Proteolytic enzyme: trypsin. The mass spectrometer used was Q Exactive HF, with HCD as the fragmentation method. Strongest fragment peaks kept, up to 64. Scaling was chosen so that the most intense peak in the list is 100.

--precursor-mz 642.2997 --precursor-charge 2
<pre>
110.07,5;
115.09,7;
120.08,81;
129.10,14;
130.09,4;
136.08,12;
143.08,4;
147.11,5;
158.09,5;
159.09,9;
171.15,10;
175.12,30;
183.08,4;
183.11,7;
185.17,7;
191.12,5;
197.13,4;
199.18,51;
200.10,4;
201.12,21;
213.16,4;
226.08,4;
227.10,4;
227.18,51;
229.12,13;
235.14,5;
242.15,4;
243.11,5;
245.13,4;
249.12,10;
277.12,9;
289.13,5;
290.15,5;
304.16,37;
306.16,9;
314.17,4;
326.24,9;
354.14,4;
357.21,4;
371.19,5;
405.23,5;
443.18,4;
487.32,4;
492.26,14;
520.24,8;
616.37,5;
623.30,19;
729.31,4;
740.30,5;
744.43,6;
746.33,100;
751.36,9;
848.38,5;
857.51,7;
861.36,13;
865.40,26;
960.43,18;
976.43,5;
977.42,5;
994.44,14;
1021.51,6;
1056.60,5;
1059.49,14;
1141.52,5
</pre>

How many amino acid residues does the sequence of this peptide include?
11 amino acid residues.

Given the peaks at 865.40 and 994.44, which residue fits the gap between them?
The gap is 129.04, which matches glutamate (E), residue mass 129.04.

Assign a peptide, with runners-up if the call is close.
  AAFENQMSVMR: high, 99%

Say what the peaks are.
115.09,a2
120.08,imm F
143.08,b2
158.09,y1-NH3
175.12,y1
289.13,y2-NH3
290.15,b3
306.16,y2
405.23,y3
492.26,y4
623.30,y5
751.36,y6
848.38,y7-NH3
861.36,b8-H2O
865.40,y7
960.43,b9-H2O
976.43,y8-H2O
977.42,y8-NH3
994.44,y8
1141.52,y9
Looks chimeric with: VEAQLQELQVK (2+), giving y1 147.11, b2 229.12, y4 487.32, y5 616.37, y6 744.43, y7 857.51, y9 1056.60